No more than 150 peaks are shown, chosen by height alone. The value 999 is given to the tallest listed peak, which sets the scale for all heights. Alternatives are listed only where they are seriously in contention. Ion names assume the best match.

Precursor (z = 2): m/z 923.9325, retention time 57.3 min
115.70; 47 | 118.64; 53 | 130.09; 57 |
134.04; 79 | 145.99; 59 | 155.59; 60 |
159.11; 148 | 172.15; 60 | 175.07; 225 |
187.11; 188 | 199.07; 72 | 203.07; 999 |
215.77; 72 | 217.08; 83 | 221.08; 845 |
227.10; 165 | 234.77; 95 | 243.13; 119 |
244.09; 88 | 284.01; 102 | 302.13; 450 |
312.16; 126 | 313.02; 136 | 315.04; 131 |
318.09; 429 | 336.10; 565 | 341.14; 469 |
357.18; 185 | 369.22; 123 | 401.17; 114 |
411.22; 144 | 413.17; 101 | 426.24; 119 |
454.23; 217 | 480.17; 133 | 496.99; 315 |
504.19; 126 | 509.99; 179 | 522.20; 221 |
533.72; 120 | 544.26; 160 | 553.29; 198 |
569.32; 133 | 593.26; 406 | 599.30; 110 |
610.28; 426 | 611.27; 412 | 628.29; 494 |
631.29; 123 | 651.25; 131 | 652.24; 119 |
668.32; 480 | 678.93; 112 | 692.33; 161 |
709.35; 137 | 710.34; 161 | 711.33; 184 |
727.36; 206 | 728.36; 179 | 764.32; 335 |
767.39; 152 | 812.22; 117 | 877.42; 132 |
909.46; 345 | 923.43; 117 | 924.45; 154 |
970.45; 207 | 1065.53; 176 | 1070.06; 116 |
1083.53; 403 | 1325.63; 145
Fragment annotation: 134.04 (y1) | 159.11 (internal SV-CO) | 175.07 (b2) | 187.11 (internal SV) | 199.07 (internal ES-H2O) | 203.07 (y2-H2O) | 217.08 (internal ES) | 221.08 (y2) | 227.10 (internal PE) | 243.13 (internal LE) | 244.09 (internal EN) | 302.13 (internal SVD) | 318.09 (y3-H2O) | 336.10 (y3) | 341.14 (internal PEN) | 357.18 (internal ENL) | 401.17 (b4) | 454.23 (internal PENL) | 504.19 (y5-H2O) | 522.20 (y5) | 553.29 (internal PENLV) | 610.28 (b6-H2O) | 611.27 (b6-NH3) | 628.29 (b6) | 651.25 (y6) | 668.32 (internal PENLVD) | 709.35 (b7-H2O) | 710.34 (b7-NH3) | 727.36 (b7) | 728.36 (b7 iso1) | 764.32 (y7) | 877.42 (y8) | 970.45 (b9) | 1065.53 (b10-H2O) | 1083.53 (b10)
Best match: SSPENLVDQILESVDSD
Est. probability: 99%
Could also be: none in contention
Mods: none
Error: +1.3 ppm
Intensity explained: 67%
Species: Homo sapiens
Residues whose order the peaks leave open: P3-E4, N5-L6, D8-Q9, S13-V14

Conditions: The sample comes from Homo sapiens. Acquired with HCD fragmentation.